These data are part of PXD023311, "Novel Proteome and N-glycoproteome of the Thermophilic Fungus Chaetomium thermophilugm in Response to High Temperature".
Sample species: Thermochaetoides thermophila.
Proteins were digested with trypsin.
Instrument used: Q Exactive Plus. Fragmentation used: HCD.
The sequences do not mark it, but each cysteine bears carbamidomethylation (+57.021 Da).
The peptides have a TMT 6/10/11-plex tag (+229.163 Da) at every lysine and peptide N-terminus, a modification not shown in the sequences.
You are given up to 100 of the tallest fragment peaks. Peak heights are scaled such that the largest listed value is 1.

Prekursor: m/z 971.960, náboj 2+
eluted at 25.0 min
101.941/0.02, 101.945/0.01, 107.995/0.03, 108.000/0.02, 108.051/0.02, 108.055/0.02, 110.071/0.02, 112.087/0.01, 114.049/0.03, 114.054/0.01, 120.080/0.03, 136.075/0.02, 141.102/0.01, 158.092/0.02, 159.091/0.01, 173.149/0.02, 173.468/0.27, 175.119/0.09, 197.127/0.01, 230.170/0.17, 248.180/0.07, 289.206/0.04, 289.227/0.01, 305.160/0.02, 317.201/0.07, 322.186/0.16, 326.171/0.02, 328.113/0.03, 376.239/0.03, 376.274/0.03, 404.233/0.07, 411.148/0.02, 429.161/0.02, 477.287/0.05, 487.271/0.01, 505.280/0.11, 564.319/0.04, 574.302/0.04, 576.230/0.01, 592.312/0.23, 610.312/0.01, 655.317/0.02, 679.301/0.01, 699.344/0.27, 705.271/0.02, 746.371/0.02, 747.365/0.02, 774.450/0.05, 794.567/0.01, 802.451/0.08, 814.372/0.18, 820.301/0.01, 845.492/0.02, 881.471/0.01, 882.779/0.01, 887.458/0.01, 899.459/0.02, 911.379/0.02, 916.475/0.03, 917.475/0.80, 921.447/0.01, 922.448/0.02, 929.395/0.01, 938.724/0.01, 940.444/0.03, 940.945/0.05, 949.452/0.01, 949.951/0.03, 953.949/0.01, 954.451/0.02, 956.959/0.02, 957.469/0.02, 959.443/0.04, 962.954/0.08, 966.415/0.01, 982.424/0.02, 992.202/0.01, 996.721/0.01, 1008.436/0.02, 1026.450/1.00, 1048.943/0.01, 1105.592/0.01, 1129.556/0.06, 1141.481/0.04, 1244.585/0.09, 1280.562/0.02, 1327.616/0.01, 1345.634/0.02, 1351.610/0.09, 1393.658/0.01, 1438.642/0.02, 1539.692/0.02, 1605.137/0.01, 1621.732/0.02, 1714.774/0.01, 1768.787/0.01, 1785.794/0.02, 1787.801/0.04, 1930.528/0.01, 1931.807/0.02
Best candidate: SSTSPIDPDDTFEFR
Confidence in the match: secure
Molecular formula: C82[13C]4H128N19[15N]O31 | Theoretical neutral mass: 1941.9159 Da | Share of listed intensity explained: 76% | Source protein: Nucleoporin NUP145 (NUP145, G0SAK3) | Species: Chaetomium thermophilum | Residues the ladder does not order: P5-I6, F12-E13
What each peak is: 112.087 (Imm-R-NH3), 120.080 (Imm-F), 158.092 (y1-NH3), 175.119 (y1), 230.170 (tag ion), 289.206 (a1), 305.160 (y2-NH3), 317.201 (b1), 322.186 (y2), 326.171 (int(PID)), 328.113 (int(DPD)), 376.239 (a2), 404.233 (b2), 429.161 (int(PDDT)), 477.287 (a3), 487.271 (b3-H2O), 505.280 (b3), 564.319 (a4), 574.302 (b4-H2O), 576.230 (int(PDDTF)), 592.312 (b4), 699.344 (y5), 705.271 (int(PDDTFE)), 774.450 (a6), 802.451 (b6), 814.372 (y6), 899.459 (b7-H2O), 911.379 (y7-H2O), 917.475 (b7), 929.395 (y7), 962.954 (precursor-H2O++), 1008.436 (y8-H2O), 1026.450 (y8), 1129.556 (b9), 1141.481 (y9), 1244.585 (b10), 1327.616 (b11-H2O), 1345.634 (b11), 1351.610 (y11), 1438.642 (y12), 1539.692 (y13), 1621.732 (b13)